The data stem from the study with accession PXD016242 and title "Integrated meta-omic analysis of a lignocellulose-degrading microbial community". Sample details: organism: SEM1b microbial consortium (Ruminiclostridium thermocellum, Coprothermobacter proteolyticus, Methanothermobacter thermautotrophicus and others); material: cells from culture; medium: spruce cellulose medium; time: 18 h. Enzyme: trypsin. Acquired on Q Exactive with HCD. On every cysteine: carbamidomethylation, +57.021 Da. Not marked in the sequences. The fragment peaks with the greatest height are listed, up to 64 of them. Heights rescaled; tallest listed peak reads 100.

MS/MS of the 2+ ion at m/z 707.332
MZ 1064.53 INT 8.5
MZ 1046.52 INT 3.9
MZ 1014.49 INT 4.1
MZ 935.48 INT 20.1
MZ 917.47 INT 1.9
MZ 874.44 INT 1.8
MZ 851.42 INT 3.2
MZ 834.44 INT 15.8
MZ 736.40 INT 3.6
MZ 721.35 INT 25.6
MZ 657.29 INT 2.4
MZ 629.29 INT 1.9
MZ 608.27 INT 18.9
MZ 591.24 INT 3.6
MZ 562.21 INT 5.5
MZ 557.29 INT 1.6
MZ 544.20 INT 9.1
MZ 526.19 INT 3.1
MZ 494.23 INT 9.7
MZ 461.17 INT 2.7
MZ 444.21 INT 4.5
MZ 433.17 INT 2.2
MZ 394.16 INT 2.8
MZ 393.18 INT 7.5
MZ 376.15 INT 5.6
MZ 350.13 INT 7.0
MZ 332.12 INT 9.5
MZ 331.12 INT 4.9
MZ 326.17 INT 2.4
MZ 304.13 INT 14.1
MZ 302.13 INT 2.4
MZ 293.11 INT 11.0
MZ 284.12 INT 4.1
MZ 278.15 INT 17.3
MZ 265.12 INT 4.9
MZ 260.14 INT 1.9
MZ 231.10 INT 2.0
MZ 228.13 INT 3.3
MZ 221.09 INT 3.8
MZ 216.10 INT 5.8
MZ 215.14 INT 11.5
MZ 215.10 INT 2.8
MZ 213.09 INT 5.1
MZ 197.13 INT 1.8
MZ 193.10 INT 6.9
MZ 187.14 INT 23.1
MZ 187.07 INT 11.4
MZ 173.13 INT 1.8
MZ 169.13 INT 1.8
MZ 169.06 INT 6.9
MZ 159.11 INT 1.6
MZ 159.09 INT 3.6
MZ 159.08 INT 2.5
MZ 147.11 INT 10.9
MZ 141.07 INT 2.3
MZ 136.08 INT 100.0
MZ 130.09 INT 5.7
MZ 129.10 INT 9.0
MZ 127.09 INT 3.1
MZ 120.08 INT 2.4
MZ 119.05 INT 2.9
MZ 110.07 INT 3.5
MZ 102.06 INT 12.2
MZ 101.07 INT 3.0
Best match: EGYETLLNTDMK, 99%
PTMs: none
Theoretical neutral mass: 1412.6493 Da
Intensity explained: 83%
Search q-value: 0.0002
Species: Thermoclostridium stercorarium
Precursor neutral mass: 1412.649 Da
Fragment annotation:
147.11: y1
278.15: y2
393.18: y3
494.23: y4
608.27: y5
721.35: y6
834.44: y7
935.48: y8
1064.53: y9
187.07: b2
350.13: b3
129.10: y1-H2O
130.09: y1-NH3
260.14: y2-H2O
376.15: y3-NH3
591.24: y5-NH3
917.47: y8-H2O
1046.52: y9-H2O
169.06: b2-H2O
332.12: b3-H2O
461.17: b4-H2O
562.21: b5-H2O
102.06: a1
159.08: a2
187.14: int. TL-CO
193.10: int. GY-CO
197.13: int. TL-H2O
213.09: int. ET-H2O
215.14: int. TL
216.10: int. NT
221.09: int. GY
228.13: int. LN
231.10: int. ET
265.12: int. YE-CO
293.11: int. YE
331.12: int. NTD
394.16: int. YET
444.21: int. LNTD
136.08: imm Y